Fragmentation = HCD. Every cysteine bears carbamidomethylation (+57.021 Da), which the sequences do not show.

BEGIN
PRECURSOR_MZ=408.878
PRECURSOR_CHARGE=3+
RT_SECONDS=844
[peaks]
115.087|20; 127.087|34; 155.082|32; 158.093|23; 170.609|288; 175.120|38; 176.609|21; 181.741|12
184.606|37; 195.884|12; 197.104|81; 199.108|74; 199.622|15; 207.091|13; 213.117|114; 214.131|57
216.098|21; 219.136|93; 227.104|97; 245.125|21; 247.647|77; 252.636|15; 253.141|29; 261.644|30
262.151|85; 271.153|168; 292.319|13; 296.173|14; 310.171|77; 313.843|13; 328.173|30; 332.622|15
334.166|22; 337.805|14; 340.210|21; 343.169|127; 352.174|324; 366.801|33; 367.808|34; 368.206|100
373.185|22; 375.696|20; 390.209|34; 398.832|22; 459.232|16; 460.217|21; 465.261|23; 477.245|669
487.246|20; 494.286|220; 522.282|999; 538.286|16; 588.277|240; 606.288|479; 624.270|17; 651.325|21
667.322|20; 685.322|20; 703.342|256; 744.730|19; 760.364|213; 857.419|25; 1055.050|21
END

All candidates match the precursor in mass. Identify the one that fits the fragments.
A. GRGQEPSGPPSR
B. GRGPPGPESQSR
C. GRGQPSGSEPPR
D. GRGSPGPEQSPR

B, GRGPPGPESQSR. b and y ion matches: 4 for A, 17 for B, 3 for C and 3 for D.

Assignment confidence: 99%
Fragment assignments: 175.120 is y1 | 262.151 is y2 | 390.209 is y3 | 477.245 is y4 | 606.288 is y5 | 703.342 is y6 | 352.174 is y6 2+ | 760.364 is y7 | 857.419 is y8 | 214.131 is b2 | 271.153 is b3 | 368.206 is b4 | 184.606 is b4 2+ | 465.261 is b5 | 522.282 is b6 | 261.644 is b6 2+ | 310.171 is b7 2+ | 158.093 is y1-NH3 | 245.125 is y2-NH3 | 373.185 is y3-NH3 | 459.232 is y4-H2O | 460.217 is y4-NH3 | 588.277 is y5-H2O | 343.169 is y6-H2O 2+ | 197.104 is b2-NH3 | 253.141 is b3-H2O | 252.636 is b6-H2O 2+ | 340.210 is a4 | 494.286 is a6 | 127.087 is GP-CO internal | 155.082 is GP internal | 199.108 is PE-CO internal | 216.098 is SQ internal | 227.104 is PE internal